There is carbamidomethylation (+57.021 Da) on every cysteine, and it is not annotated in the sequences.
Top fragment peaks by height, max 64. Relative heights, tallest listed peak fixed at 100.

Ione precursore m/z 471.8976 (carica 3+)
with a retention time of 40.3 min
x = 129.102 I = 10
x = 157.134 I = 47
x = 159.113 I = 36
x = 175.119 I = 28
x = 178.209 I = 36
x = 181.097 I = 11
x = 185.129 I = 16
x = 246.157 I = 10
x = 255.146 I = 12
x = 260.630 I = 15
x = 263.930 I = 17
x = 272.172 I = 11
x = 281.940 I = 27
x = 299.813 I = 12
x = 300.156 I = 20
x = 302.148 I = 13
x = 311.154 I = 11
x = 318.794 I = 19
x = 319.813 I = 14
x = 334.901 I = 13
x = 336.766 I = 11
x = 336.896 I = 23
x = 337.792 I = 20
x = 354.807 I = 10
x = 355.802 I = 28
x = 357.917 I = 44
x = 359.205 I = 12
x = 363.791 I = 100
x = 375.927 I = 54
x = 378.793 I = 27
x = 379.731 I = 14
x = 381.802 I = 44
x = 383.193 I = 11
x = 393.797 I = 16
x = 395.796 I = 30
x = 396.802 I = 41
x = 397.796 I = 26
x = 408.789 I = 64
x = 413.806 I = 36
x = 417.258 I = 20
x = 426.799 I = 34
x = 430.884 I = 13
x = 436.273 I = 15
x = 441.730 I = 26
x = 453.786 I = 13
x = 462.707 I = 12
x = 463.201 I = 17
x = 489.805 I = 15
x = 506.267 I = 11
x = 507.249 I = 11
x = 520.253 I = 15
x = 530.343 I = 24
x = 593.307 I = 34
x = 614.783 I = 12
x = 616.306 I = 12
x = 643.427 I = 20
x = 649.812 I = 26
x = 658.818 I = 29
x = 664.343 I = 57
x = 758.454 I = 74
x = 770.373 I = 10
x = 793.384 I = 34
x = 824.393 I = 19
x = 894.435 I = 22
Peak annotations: y1 at 175.119, y2 at 272.172, y3 at 359.205, y5 at 593.307, y6 at 664.343, y7 at 793.384, y8 at 894.435, y12^2 at 658.818, b4 at 383.193, b5 at 520.253, b5^2 at 260.630, b6^2 at 311.154, y2-NH3 at 255.146, y9-H2O^2 at 507.249, y12-H2O^2 at 649.812, b6-H2O^2 at 302.148
Suggested sequence: PGLDHTEASFSPR [99%]
Modified residues: none; Formula: C61H92N18O21; Error: +1.8 ppm; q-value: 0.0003; From protein: Inter-alpha-trypsin inhibitor heavy chain 4 (ITIH4, F7GAG4); Position in protein: 637-649; Neutral mass: 1412.671 Da; Residues whose order the peaks leave open: G2-D4, S9-F10

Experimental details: Sample origin: Macaca mulatta. Recorded for this sample: material: depleted plasma; health: cortical injury of primary motor cortex; time: 14 days after injury (before second infusion). Proteins were subjected to digestion with trypsin. Mass spectrometer Orbitrap Fusion Lumos, fragmentation HCD.